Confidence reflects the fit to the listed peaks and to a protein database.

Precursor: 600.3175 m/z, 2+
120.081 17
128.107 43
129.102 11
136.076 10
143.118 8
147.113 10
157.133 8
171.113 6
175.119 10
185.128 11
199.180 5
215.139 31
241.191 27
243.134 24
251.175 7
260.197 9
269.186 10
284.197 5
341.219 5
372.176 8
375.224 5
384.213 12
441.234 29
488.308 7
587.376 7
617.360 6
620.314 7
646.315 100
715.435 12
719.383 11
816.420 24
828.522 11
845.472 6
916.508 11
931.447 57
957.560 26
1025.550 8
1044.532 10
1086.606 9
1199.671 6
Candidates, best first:
1. [+42.0106]-ILDGLPGSTER [85%]
Modified residues: acetylation on the N-terminus
Chemical formula: C51H86N14O19
Precursor mass error: +0.9 ppm
Share of listed intensity explained: 55%
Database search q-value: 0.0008
Residues whose order the peaks leave open: P6-E10
Explained peaks:
128.107  a1
143.118  internal-GL-CO
171.113  internal-GL
175.119  y1
241.191  a2
251.175  b2-H2O
269.186  b2
384.213  b3
441.234  b4
646.315  y6
816.420  y8
931.447  y9
1044.532  y10

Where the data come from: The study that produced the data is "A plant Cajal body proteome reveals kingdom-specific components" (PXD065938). Origin (species): Nicotiana benthamiana. Conditions of this sample: material: leaf nuclear fractions and isolated Cajal bodies; extract: fluorescence-activated sorted nuclei and particles, crosslink reversed; method: label-free, Orbitrap Exploris 480, top20 HCD; pooled peak list. The protease used was trypsin. Fragments with a clear isotope pattern were recalculated as singly charged ions.